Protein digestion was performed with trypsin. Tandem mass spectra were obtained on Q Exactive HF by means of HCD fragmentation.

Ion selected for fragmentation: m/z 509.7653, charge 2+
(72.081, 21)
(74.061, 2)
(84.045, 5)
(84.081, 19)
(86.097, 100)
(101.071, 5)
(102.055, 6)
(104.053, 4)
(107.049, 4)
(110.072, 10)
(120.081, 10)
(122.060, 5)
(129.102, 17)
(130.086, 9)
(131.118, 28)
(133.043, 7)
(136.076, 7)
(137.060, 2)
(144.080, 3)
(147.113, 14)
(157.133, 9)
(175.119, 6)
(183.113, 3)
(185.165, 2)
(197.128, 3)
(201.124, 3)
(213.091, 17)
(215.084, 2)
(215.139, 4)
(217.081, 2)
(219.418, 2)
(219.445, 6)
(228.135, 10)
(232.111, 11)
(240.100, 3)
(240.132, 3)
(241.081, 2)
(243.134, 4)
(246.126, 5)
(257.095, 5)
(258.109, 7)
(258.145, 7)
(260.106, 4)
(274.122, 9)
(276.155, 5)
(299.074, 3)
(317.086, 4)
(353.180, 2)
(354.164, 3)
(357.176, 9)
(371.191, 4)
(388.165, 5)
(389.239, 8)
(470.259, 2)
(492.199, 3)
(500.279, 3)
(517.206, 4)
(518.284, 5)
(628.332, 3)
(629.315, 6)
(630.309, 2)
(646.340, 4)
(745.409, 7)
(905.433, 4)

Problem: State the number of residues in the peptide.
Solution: Residues: 8.

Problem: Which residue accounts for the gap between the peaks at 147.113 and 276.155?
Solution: A gap of 129.042 fits glutamate (E), residue mass 129.043.

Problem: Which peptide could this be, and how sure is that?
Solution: LC(cam)VQELEK
Reliability: 99%

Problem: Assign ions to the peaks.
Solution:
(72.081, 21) [imm(V)]
(74.061, 2) [none]
(84.045, 5) [imm(E-H2O)]
(84.081, 19) [imm(K-NH3)]
(86.097, 100) [imm(L/I)]
(101.071, 5) [imm(Q)]
(102.055, 6) [imm(E)]
(104.053, 4) [none]
(107.049, 4) [none]
(110.072, 10) [none]
(120.081, 10) [none]
(122.060, 5) [none]
(129.102, 17) [y1-H2O]
(130.086, 9) [y1-NH3]
(131.118, 28) [none]
(133.043, 7) [imm(C(cam))]
(136.076, 7) [none]
(137.060, 2) [none]
(144.080, 3) [none]
(147.113, 14) [y1]
(157.133, 9) [none]
(175.119, 6) [none]
(183.113, 3) [none]
(185.165, 2) [none]
(197.128, 3) [none]
(201.124, 3) [none]
(213.091, 17) [none]
(215.084, 2) [none]
(215.139, 4) [internal EL-CO]
(217.081, 2) [none]
(219.418, 2) [none]
(219.445, 6) [none]
(228.135, 10) [internal VQ]
(232.111, 11) [internal C(cam)V-CO]
(240.100, 3) [internal QE-H2O]
(240.132, 3) [none]
(241.081, 2) [none]
(243.134, 4) [internal EL]
(246.126, 5) [a2]
(257.095, 5) [none]
(258.109, 7) [internal QE]
(258.145, 7) [y2-H2O]
(260.106, 4) [internal C(cam)V]
(274.122, 9) [b2]
(276.155, 5) [y2]
(299.074, 3) [none]
(317.086, 4) [none]
(353.180, 2) [internal QEL-H2O]
(354.164, 3) [none]
(357.176, 9) [internal VQE]
(371.191, 4) [internal QEL]
(388.165, 5) [internal C(cam)VQ]
(389.239, 8) [y3]
(470.259, 2) [internal VQEL]
(492.199, 3) [none]
(500.279, 3) [none]
(517.206, 4) [internal C(cam)VQE]
(518.284, 5) [y4]
(628.332, 3) [y5-H2O]
(629.315, 6) [y5-NH3]
(630.309, 2) [none]
(646.340, 4) [y5]
(745.409, 7) [y6]
(905.433, 4) [y7]

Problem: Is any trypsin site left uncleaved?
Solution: No site was missed.